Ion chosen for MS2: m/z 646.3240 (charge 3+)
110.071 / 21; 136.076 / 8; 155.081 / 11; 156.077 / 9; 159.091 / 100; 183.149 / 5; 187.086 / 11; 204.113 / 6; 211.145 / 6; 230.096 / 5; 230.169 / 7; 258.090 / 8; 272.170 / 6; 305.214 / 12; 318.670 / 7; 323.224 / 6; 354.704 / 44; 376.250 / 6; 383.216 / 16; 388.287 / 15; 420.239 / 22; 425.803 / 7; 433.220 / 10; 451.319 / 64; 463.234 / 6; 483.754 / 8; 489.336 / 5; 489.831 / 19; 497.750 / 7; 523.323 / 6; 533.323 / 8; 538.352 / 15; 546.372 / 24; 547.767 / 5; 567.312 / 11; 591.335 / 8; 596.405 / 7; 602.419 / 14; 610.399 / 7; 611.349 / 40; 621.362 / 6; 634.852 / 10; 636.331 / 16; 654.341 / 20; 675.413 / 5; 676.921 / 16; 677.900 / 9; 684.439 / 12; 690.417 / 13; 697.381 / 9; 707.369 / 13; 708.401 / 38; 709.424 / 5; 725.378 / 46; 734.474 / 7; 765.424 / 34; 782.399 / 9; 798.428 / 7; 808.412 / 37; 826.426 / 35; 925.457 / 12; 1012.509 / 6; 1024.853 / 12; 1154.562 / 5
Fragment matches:
* 451.319 = y1
* 611.349 = y2
* 708.401 = y3
* 354.704 = y3++
* 765.424 = y4
* 383.216 = y4++
* 925.457 = y5
* 463.234 = y5++
* 420.239 = b1
* 567.312 = b2
* 654.341 = b3
* 725.378 = b4
* 826.426 = b5
* 1012.509 = b6
* 636.331 = b3-H2O
* 707.369 = b4-H2O
* 808.412 = b5-H2O
* 697.381 = a4
* 798.428 = a5
* 155.081 = int(GP)
* 230.096 = int(PC[Carbamidomethyl]-CO)
* 258.090 = int(PC[Carbamidomethyl])
* 159.091 = imm W
* 305.214 = intact tag
Candidate sequences:
1. [TMTpro]-DFSATWC[Carbamidomethyl]GPC[Carbamidomethyl]K[TMTpro] (99%)
Formula: C73[13C]14H131N17[15N]4O24S2
Intensity explained: 62%
Measured neutral mass: 1935.950 Da
Stretches of unproven order: none

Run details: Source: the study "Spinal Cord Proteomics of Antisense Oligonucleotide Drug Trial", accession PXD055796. Organism: Homo sapiens. Conditions of this sample: run type: fraction series; material: spinal cord tissue; extract: high-pH reversed-phase peptide fraction; fraction: 05. Digested with trypsin. Measured on Orbitrap Astral (HCD).